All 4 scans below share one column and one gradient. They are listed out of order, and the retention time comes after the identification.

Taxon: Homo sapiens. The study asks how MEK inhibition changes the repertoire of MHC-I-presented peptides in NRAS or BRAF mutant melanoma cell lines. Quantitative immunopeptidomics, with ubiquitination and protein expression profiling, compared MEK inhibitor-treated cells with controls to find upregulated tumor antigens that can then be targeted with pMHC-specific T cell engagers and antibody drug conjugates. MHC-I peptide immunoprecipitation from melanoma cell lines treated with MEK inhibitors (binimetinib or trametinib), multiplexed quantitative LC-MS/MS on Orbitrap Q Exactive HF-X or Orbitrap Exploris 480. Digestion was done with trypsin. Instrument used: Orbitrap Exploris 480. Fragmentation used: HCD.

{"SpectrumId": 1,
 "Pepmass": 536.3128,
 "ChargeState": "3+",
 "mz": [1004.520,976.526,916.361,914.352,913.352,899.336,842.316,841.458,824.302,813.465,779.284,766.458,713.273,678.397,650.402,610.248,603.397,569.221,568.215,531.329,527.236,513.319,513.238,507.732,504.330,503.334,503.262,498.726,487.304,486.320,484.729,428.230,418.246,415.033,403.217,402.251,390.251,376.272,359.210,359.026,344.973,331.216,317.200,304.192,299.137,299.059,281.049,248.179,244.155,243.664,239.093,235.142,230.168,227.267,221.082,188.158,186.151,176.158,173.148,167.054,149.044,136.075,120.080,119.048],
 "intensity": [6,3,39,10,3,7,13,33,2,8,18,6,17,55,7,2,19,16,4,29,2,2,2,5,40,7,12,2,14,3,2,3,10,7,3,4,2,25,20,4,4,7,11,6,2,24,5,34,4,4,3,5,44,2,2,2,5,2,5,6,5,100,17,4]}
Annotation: y1 +K[+229.1629] = 376.272, y2 +Q = 504.330, y3 +V = 603.397, y4 +Y = 766.458, b1 +[+229.1629]-S = 317.200, b2 +T = 418.246, b3 +I = 531.329, b4 +F = 678.397, b5 +Y = 841.458, b6 +Y = 1004.520, y2-H2O = 486.320, y2-NH3 = 487.304, y2-NH3++ = 244.155, b3-H2O = 513.319, a2 = 390.251, a3 = 503.334, a4 = 650.402, a5 = 813.465, a6 = 976.526, imm(F) = 120.080, imm(Y) = 136.075, cleaved tag = 230.168
Possible peptides:
  [+229.1629]-STIFYYVQK[+229.1629] - 99%
Retention time: 83.4 min

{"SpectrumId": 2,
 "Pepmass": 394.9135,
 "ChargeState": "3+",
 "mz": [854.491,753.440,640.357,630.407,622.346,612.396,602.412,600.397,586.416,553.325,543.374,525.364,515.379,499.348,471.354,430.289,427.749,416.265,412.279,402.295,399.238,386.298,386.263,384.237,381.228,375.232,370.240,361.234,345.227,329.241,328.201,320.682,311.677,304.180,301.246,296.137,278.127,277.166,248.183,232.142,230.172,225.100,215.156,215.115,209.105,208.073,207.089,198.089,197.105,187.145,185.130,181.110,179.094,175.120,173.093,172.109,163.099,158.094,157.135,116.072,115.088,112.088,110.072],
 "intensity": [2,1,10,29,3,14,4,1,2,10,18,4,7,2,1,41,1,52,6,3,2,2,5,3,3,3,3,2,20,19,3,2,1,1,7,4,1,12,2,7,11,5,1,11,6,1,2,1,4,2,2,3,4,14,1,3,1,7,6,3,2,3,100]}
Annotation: y1 +R = 175.120, y2 +G = 232.142, y3 +I = 345.227, y4 +A = 416.265, y5 +H = 553.325, y5++ = 277.166, y6 +S = 640.357, y6++ = 320.682, y7 +I = 753.440, y8 +T = 854.491, y8++ = 427.749, b1 +[+229.1629]-V = 329.241, b2 +T = 430.289, b3 +I = 543.374, b4 +S = 630.407, b5++ +H = 384.237, y1-NH3 = 158.094, y2-NH3 = 215.115, y3-NH3 = 328.201, y4-NH3 = 399.238, y6-H2O = 622.346, y6-H2O++ = 311.677, b2-H2O = 412.279, b3-H2O = 525.364, b4-H2O = 612.396, b5-H2O++ = 375.232, a1 = 301.246, a2 = 402.295, a3 = 515.379, a4 = 602.412, AI-CO internal = 157.135, HA-CO internal = 181.110, AI internal = 185.130, SH-CO internal = 197.105, SH-H2O internal = 207.089, HA internal = 209.105, SH internal = 225.100, SHA-H2O internal = 278.127, SHA internal = 296.137, imm(H) = 110.072, imm(R-NH3) = 112.088, cleaved tag = 230.172
Possible peptides:
  [+229.1629]-VTISHAIGR - 99%
Retention time: 53.2 min

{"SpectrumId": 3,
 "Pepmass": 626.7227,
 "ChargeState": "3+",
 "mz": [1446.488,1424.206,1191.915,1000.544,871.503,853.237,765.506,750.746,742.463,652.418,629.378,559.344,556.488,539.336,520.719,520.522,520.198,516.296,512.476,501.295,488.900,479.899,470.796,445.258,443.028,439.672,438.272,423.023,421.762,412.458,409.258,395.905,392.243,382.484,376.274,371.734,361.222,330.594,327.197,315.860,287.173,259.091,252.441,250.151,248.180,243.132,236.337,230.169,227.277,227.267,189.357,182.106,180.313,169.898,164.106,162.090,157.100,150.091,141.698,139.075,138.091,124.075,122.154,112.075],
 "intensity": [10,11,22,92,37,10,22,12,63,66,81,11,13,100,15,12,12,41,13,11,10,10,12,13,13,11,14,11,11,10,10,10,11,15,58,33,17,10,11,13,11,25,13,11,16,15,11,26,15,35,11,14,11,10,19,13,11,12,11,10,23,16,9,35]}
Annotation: y1 +K[+229.1629] = 376.274, y2 +Y = 539.336, y3 +L = 652.418, y4 +L = 765.506, b2 +[+229.1629]-SQ = 445.258, b3 +A = 516.296, b4 +L = 629.378, b5 +I = 742.463, b6 +E = 871.503, b7 +E = 1000.544, IE internal = 243.132, EE internal = 259.091, cleaved tag = 230.169
Possible peptides:
  [+229.1629]-SQALIEELLLYK[+229.1629] - 99%
Retention time: 107.3 min

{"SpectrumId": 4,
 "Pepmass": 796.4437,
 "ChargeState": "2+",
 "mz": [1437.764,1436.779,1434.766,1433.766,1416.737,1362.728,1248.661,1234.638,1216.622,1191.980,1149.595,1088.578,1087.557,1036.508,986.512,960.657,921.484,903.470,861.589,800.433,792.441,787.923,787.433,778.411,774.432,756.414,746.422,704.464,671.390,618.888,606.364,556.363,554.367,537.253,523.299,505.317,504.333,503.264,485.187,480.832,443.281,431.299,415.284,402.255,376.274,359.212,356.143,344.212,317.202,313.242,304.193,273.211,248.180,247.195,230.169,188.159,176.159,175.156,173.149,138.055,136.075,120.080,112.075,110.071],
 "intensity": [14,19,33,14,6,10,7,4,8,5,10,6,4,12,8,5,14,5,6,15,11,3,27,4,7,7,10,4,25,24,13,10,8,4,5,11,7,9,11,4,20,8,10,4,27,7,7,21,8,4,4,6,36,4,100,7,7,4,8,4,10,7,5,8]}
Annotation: y1 +K[+229.1629] = 376.274, y2 +E = 505.317, y3 +T = 606.364, y4 +W = 792.441, y5 +E = 921.484, y6 +D = 1036.508, y7 +I = 1149.595, y8 +V = 1248.661, b1 +[+229.1629]-N = 344.212, b2 +V = 443.281, b3 +I = 556.363, b4 +D = 671.390, b5 +E = 800.433, b6 +W = 986.512, b7 +T = 1087.557, y4-H2O = 774.432, y5-H2O = 903.470, a2 = 415.284, precursor-H2O++ = 787.433, precursor-NH3++ = 787.923, cleaved tag = 230.169
Possible peptides:
  [+229.1629]-NVIDEWTEK[+229.1629] - 99%
Retention time: 79.7 min